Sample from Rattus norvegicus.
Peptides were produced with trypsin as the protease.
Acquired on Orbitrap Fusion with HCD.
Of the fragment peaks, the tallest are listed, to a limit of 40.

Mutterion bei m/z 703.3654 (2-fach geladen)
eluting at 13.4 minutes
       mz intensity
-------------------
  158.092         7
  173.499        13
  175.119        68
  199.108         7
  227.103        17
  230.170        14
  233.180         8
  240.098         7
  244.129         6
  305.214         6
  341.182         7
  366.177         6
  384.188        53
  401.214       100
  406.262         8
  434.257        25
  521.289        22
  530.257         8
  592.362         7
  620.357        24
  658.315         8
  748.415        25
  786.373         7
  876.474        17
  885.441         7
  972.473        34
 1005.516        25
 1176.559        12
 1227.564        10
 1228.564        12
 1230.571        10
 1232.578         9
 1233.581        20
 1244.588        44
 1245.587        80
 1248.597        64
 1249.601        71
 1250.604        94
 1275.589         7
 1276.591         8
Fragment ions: y1-NH3 at 158.092; y1 at 175.119; internal EP-CO at 199.108; internal EP at 227.103; whole tag at 305.214; y3-NH3 at 384.188; y3 at 401.214; a1 at 406.262; b1 at 434.257; b2 at 521.289; y4 at 530.257; a3 at 592.362; b3 at 620.357; y5 at 658.315; b4 at 748.415; y6 at 786.373; b5 at 876.474; y7 at 885.441; y8 at 972.473; b6 at 1005.516
Best candidate: (+304.21)-ESVQQEPER, probability 0.99
Formula: C52[13C]7H97N15[15N]2O22; Calculated monoisotopic mass: 1404.7170 Da; Precursor mass error: -0.5 ppm; Share of listed intensity explained: 49%; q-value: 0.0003; Protein: Ubiquitin-conjugating enzyme E2E 2 (Ube2e2, A0ABK0LL26); Taxon: Rattus norvegicus; Residues whose order the peaks leave open: P7-E8